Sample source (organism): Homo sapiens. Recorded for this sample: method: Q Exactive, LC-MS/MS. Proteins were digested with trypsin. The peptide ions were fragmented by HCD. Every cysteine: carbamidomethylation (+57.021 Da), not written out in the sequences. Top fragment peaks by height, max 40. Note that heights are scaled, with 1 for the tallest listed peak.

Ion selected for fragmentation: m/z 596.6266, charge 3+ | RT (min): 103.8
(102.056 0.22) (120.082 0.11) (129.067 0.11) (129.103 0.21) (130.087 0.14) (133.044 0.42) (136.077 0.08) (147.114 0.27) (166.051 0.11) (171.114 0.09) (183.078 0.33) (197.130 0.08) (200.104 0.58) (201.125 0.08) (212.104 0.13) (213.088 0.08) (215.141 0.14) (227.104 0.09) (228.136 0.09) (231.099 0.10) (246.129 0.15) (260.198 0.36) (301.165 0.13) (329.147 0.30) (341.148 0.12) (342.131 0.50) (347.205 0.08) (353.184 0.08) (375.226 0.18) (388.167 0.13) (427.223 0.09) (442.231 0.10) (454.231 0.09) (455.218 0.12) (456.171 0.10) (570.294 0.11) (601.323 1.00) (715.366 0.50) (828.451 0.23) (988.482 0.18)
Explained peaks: y5 (601.323); b2 (200.104); y6 (715.366); internal PQ(deam)D (342.131); immonium C(cam) (133.044); y2 (260.198); b2-NH3 (183.078); b3 (329.147); y1 (147.114); y7 (828.451); immonium E (102.056); y1-H2O (129.103); y3 (375.226); y8 (988.482); y1-NH3 (130.087); y5 2+ (301.165); internal NP (212.104); internal CLN (388.167); internal PQ(deam)DL (455.218); internal NPQ(deam) (341.148); b6 (570.294); internal GA (129.067); internal TE (231.099); b4 (442.231); internal PQ(deam) (227.104); internal LNPQ(deam) (454.231); internal LN (228.136); internal LG (171.114); internal TE-H2O (213.088)
Sequence: AQELGATECLNPQ(deam)DLK
Assignment confidence: confident, 99%
Precursor mass error: +9.6 ppm | Share of listed intensity explained: 86% | Bond coverage: 11 of 15 | From protein: Alcohol dehydrogenase 6 (ADH6, P28332) | Organism: Homo sapiens | Residues the ladder does not order: A1-Q2, G5-A6, T7-E8, P12-Q13